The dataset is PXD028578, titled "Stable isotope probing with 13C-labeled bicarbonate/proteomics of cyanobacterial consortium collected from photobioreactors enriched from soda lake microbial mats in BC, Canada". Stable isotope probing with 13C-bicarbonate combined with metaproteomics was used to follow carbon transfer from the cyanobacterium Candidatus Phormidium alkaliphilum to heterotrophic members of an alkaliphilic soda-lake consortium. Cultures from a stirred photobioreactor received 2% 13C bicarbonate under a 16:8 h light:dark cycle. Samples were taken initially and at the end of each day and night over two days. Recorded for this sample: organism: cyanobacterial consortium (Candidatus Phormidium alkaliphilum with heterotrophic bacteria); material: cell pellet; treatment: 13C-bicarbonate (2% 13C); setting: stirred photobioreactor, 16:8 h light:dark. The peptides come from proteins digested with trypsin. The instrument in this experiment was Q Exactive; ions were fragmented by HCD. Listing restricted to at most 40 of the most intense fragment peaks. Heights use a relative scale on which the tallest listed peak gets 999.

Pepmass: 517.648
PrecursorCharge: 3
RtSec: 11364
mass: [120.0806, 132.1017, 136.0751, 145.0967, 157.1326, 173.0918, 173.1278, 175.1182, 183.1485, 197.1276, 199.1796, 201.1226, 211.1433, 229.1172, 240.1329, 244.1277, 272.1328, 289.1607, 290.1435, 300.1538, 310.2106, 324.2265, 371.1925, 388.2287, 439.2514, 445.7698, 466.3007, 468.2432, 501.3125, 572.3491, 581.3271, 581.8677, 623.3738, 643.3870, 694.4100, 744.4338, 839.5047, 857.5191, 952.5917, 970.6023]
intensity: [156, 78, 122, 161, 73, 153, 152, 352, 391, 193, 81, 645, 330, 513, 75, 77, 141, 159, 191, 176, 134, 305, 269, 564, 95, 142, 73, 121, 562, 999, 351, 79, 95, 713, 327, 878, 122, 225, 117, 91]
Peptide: VEAAPILLTAALVNR (0.99)
Chemical formula: C70H123N19O20 | Monoisotopic mass: 1549.9192 Da | Bond coverage: 13 of 14 | Order not shown by the fragments: V1-E2
Marked peaks: TA-CO internal 145.0967, TA internal 173.0918, y1 175.1182, PI-CO internal 183.1485, a2 201.1226, PI internal 211.1433, b2 229.1172, AAP internal 240.1329, TAA internal 244.1277, y2-NH3 272.1328, y2 289.1607, b3 300.1538, PIL internal 324.2265, b4 371.1925, y3 388.2287, b5 468.2432, y4 501.3125, y5 572.3491, b6 581.3271, y11-H2O++ 581.8677, y6 643.3870, b7 694.4100, y7 744.4338, y8-H2O 839.5047, y8 857.5191, y9-H2O 952.5917, y9 970.6023